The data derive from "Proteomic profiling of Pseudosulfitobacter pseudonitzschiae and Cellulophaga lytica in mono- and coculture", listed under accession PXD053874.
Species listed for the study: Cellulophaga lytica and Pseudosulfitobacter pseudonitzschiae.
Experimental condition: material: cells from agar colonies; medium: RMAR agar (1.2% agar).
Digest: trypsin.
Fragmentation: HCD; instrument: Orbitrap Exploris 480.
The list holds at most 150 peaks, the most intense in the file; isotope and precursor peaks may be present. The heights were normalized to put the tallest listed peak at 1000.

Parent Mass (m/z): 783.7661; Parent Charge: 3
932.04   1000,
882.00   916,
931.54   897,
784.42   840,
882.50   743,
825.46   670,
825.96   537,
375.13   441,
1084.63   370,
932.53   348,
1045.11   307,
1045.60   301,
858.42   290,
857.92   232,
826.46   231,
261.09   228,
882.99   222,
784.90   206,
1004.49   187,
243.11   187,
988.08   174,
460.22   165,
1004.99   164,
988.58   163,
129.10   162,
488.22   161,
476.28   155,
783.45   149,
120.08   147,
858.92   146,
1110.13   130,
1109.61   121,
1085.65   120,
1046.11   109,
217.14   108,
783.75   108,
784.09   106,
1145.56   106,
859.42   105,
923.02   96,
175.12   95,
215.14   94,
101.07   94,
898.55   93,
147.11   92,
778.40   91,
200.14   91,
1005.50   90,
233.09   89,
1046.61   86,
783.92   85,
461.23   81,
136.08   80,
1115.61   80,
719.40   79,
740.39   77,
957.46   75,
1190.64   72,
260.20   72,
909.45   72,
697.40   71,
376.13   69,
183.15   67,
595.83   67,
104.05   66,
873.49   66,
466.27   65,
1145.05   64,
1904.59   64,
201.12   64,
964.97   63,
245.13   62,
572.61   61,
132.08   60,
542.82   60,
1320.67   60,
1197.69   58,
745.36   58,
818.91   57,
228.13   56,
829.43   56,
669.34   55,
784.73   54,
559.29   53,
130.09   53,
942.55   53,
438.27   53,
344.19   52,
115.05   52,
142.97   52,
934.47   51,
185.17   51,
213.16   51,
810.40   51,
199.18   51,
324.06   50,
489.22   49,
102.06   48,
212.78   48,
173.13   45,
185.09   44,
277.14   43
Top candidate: MENIVIGFRVPNFLKDTSLR - very strong, 99%
PTMs: none
Matched intensity: 55%
Backbone bonds with an ion: 10 of 19
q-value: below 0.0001
Source protein: TonB-dependent receptor plug (Celly_2429, F0RHI0)
Organism: Cellulophaga lytica
Observed mass: 2348.276 Da
Annotation: 175.12 -> y(1), 476.28 -> y(4), 719.40 -> y(6), 595.83 -> y(10)^2, 825.46 -> y(14)^2, 882.00 -> y(15)^2, 931.54 -> y(16)^2, 988.08 -> y(17)^2, 1045.11 -> y(18)^2, 1109.61 -> y(19)^2, 261.09 -> b(2), 375.13 -> b(3), 488.22 -> b(4), 873.49 -> y(15)-NH3^2, 923.02 -> y(16)-NH3^2, 233.09 -> a(2), 460.22 -> a(4), 173.13 -> internal SL-CO, 185.17 -> internal IV-CO, 200.14 -> internal NI-CO, 201.12 -> internal SL, 213.16 -> internal IV, 228.13 -> internal NI, 102.06 -> immonium E, 104.05 -> immonium M, 120.08 -> immonium F, 376.13 -> b(3) isotope, 461.23 -> a(4) isotope, 489.22 -> b(4) isotope, 825.96 -> y(14)^2 isotope, 826.46 -> y(14)^2 2nd isotope, 882.50 -> y(15)^2 isotope, 882.99 -> y(15)^2 2nd isotope, 932.04 -> y(16)^2 isotope, 932.53 -> y(16)^2 2nd isotope, 988.58 -> y(17)^2 isotope